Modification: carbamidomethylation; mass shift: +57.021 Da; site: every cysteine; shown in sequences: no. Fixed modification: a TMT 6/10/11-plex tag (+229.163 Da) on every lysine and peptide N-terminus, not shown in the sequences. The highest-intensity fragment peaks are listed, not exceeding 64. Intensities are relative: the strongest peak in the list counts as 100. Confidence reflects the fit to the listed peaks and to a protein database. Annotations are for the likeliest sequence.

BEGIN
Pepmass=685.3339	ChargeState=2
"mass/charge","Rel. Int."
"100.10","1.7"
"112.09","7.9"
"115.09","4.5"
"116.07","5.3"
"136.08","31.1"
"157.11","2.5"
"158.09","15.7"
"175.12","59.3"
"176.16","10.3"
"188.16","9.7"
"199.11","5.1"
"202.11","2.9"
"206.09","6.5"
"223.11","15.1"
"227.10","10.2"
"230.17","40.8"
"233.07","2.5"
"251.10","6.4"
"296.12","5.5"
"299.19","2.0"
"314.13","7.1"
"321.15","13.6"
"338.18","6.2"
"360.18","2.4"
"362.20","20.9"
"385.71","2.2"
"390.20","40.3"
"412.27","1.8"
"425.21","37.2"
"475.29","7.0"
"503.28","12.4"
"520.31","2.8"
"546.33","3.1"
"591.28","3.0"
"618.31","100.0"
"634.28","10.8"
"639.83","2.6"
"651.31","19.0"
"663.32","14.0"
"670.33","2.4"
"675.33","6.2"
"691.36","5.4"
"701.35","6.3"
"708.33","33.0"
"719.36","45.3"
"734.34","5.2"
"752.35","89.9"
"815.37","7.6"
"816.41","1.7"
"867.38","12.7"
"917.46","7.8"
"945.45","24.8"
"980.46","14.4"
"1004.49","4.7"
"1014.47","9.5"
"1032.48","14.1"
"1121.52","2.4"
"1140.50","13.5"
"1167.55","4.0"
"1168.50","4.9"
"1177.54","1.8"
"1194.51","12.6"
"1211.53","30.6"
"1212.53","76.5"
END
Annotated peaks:
* 175.12 = y1
* 338.18 = y2
* 425.21 = y3
* 651.31 = y5
* 752.35 = y6
* 867.38 = y7
* 980.46 = y8
* 390.20 = b1
* 503.28 = b2
* 618.31 = b3
* 719.36 = b4
* 816.41 = b5
* 945.45 = b6
* 1032.48 = b7
* 157.11 = y1-H2O
* 158.09 = y1-NH3
* 321.15 = y2-NH3
* 634.28 = y5-NH3
* 734.34 = y6-H2O
* 701.35 = b4-H2O
* 1014.47 = b7-H2O
* 1177.54 = b8-H2O
* 362.20 = a1
* 475.29 = a2
* 691.36 = a4
* 917.46 = a6
* 1004.49 = a7
* 199.11 = int(TP)
* 223.11 = int(SY-CO)
* 227.10 = int(PE)
* 251.10 = int(SY)
* 296.12 = int(DTP-H2O)
* 314.13 = int(DTP)
* 112.09 = R-NH3 immonium
* 136.08 = Y immonium
* 230.17 = intact tag
Shortlist:
1. CIDTPESYR, probability 0.99
Share of listed intensity explained: 73%; Source protein: Uncharacterized protein (NEMVEDRAFT_v1g238064, A7RGF1); Residues the ladder does not order: none

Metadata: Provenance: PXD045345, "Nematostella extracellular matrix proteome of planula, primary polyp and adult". Species sampled: Nematostella vectensis. The sample: material: decellularized mesoglea (extracellular matrix). Protease for the digest: trypsin. The measurements were made on Q Exactive.